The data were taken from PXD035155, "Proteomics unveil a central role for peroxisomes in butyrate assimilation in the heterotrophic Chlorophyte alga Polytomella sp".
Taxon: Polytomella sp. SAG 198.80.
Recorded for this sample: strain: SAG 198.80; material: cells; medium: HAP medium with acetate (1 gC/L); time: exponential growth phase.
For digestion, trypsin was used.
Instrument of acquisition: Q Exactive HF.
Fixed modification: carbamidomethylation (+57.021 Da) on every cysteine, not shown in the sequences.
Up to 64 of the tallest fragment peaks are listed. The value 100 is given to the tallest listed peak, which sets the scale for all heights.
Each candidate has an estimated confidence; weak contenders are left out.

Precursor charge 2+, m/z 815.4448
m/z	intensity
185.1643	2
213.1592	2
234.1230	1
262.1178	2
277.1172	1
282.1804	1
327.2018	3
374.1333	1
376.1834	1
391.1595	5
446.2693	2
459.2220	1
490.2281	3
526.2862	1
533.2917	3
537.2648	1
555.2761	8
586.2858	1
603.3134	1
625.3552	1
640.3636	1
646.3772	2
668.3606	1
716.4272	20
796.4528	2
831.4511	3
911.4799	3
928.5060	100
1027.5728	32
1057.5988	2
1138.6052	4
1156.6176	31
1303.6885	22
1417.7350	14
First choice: VLNFEVPDSLLVER (firm, 99%)
Modified residues: none | Calculated mass: 1628.8774 Da | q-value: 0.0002 | Protein match: adenylate kinase (PPAR00522_LOCUS13274, A0A7S0V1Q0) | Order not shown by the fragments: V1-L2, S9-R14
Peak annotations:
ion	m/z
y8+	928.5060
y9+	1027.5728
y10+	1156.6176
y11+	1303.6885
y6+	716.4272
y12+	1417.7350
internal NFE	391.1595
y10-H2O+	1138.6052
b3+	327.2018
y7+	831.4511
y8-NH3+	911.4799
internal NFEV	490.2281
internal NF	262.1178
a2+	185.1643
b2+	213.1592
internal PDSLL	526.2862
internal NF-CO	234.1230
internal PDSLLV	625.3552
b5+	603.3134
b5-NH3+	586.2858
internal FE	277.1172
internal FEV	376.1834